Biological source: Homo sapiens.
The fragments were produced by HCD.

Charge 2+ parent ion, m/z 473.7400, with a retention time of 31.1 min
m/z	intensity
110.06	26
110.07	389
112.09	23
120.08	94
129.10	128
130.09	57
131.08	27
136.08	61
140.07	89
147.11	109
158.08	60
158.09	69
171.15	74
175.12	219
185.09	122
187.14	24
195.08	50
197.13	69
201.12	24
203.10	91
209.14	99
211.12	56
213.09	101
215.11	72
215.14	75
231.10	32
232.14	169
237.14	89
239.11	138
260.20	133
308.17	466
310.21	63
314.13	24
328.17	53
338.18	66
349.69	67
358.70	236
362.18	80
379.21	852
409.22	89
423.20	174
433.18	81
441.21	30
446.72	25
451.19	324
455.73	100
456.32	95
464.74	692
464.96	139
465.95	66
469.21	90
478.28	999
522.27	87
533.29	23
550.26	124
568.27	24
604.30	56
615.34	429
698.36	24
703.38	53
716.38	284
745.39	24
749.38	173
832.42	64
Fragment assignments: [(175.12, "y1"), (232.14, "y2"), (379.21, "y3"), (478.28, "y4"), (615.34, "y5"), (308.17, "y5++"), (716.38, "y6"), (358.70, "y6++"), (409.22, "y7++"), (231.10, "b2"), (469.21, "b4"), (568.27, "b5"), (158.09, "y1-NH3"), (215.11, "y2-NH3"), (362.18, "y3-NH3"), (349.69, "y6-H2O++"), (213.09, "b2-H2O"), (314.13, "b3-H2O"), (451.19, "b4-H2O"), (550.26, "b5-H2O"), (203.10, "a2"), (441.21, "a4"), (464.74, "p-H2O++"), (209.14, "internal-HV-CO"), (211.12, "internal-TH-CO"), (237.14, "internal-HV"), (239.11, "internal-TH"), (338.18, "internal-THV"), (110.07, "immonium H"), (112.09, "immonium R-NH3"), (120.08, "immonium F")]
Possible identities:
1. ETTHVFGR, probability 99%
Molecular formula: C41H63N13O13
Calculated mass: 945.4668 Da
Error: -1.5 ppm
Intensity explained: 73%
Bonds covered: 7 of 7
From protein: Histone acetyltransferase KAT2A (KAT2A, Q92830)
Residues: 312-319
Taxon: Homo sapiens
Measured neutral mass: 945.465 Da